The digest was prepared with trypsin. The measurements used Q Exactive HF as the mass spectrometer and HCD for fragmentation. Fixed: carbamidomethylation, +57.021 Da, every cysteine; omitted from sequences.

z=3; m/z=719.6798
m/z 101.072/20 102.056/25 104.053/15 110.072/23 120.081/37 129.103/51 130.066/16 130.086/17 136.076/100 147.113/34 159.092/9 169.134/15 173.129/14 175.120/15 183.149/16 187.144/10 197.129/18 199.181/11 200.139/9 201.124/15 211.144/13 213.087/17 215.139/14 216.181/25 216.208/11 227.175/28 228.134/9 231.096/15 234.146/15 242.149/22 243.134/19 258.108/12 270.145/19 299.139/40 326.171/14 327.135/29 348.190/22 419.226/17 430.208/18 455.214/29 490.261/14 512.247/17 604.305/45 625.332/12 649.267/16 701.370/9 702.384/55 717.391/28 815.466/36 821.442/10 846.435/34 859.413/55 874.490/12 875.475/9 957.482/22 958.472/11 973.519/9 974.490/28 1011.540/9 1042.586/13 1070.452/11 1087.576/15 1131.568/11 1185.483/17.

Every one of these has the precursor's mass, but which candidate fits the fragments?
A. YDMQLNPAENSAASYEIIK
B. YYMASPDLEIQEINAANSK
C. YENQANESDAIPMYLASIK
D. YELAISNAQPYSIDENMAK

Option: B; peptide: YYMASPDLEIQEINAANSK. b and y ions with a match: 2 for A, 12 for B, 1 for C and 1 for D.

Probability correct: 99%
Fragment annotation: 101.072 is imm(Q); 102.056 is imm(E); 104.053 is imm(M); 129.103 is y1-18; 130.086 is y1-17; 136.076 is imm(Y); 147.113 is y1; 234.146 is y2; 299.139 is a2; 326.171 is internal PDL; 327.135 is b2; 348.190 is y3; 419.226 is y4; 455.214 is internal PDLE; 490.261 is y5; 604.305 is y6; 717.391 is y7; 846.435 is y8; 974.490 is y9; 1070.452 is b9; 1087.576 is y10